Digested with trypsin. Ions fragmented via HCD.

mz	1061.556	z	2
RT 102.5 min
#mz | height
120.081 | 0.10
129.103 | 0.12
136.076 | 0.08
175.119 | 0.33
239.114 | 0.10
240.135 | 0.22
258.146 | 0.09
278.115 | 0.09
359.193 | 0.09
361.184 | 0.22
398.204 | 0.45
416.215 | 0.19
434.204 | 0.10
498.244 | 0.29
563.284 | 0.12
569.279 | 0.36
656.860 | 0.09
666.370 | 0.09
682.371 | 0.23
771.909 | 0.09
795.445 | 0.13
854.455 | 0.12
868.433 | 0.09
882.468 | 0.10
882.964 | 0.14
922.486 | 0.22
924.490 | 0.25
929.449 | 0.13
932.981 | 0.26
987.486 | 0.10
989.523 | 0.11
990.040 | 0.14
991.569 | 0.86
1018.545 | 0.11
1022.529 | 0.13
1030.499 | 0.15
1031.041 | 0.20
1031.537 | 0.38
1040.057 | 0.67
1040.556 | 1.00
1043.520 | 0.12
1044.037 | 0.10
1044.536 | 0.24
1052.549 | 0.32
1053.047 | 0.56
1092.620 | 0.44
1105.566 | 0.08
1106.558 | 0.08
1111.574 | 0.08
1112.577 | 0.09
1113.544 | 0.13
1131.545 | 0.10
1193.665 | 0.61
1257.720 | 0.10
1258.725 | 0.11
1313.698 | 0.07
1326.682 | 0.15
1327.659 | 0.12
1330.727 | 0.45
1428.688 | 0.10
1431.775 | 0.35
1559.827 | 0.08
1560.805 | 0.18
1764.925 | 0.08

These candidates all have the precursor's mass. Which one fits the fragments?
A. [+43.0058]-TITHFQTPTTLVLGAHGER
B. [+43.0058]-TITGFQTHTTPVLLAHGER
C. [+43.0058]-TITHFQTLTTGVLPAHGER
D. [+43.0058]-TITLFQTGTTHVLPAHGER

Answer: B
A count of matched b and y ions gives 9 for A, 23 for B, 9 for C and 9 for D.

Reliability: confident
Annotated peaks: 120.081 = imm(F); 175.119 = y1; 239.114 = int TH; 240.135 = b2-H2O; 258.146 = b2; 359.193 = b3; 361.184 = y3; 398.204 = b4-H2O; 416.215 = b4; 434.204 = int TGFQ; 498.244 = y4; 563.284 = b5; 569.279 = y5; 656.860 = y12-H2O^2+; 682.371 = y6; 771.909 = y14-NH3^2+; 795.445 = y7; 882.468 = y16^2+; 882.964 = y16^2+ isotope; 929.449 = b8; 932.981 = y17^2+; 989.523 = y18^2+; 991.569 = y9; 1030.499 = b9; 1052.549 = p-H2O^2+; 1053.047 = p-NH3^2+; 1092.620 = y10; 1113.544 = b10-H2O; 1131.545 = b10; 1193.665 = y11; 1313.698 = y12-NH3; 1327.659 = b12; 1330.727 = y12; 1431.775 = y13; 1559.827 = y14